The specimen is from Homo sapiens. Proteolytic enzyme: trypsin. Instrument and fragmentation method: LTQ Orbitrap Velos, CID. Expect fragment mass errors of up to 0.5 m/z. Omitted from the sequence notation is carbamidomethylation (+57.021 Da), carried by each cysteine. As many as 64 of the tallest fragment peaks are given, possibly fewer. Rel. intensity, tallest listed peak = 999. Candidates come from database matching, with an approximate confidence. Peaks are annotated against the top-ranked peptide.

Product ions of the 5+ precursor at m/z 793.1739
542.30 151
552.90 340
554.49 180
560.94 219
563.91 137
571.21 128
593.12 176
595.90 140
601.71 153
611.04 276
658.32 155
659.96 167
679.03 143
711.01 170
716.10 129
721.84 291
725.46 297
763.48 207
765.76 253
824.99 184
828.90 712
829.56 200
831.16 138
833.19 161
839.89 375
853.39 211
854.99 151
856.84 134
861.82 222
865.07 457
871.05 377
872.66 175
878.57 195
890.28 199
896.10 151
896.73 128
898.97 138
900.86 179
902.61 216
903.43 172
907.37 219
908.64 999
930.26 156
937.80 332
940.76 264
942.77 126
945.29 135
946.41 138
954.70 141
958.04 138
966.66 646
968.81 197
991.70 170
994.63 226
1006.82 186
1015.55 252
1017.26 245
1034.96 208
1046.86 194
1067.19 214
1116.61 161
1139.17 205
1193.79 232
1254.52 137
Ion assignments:
mz,ion
828.90,y15++
966.66,y18++
1017.26,y19++
871.05,y24+++
908.64,y25+++
907.37,b8+
1015.55,b18++
542.30,y5-H2O+
Suggested sequence: YRGDQDATMSILDISMMTGFAPDTDDLKQLANGVDR at M+1
Conf.: very weak